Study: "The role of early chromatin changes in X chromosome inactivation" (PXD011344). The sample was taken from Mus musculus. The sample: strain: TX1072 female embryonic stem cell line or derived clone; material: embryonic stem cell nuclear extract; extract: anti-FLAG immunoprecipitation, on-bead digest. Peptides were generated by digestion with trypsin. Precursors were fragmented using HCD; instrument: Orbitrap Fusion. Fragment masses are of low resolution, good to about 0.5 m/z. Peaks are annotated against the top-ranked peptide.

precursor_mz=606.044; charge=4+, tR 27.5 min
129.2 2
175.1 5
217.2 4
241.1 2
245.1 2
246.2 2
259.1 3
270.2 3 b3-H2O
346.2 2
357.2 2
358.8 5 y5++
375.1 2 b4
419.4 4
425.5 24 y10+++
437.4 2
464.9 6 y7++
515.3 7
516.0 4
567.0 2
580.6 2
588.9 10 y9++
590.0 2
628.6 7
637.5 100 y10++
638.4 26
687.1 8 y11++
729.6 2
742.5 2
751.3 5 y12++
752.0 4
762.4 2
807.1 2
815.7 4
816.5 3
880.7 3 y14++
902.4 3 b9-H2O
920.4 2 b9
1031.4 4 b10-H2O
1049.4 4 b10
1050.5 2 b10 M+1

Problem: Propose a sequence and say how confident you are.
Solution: SSISGTEEEEVPFTPDEQKRR
Probability correct: 99%

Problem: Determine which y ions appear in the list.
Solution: y5, y7, y9, y10, y11, y12 and y14.

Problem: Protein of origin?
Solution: Zinc finger protein 185 (Znf185, Q62394), residues 17 to 37 (not unique: other genes encoding it, 1).

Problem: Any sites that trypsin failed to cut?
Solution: Yes, 2: after K19 and R20.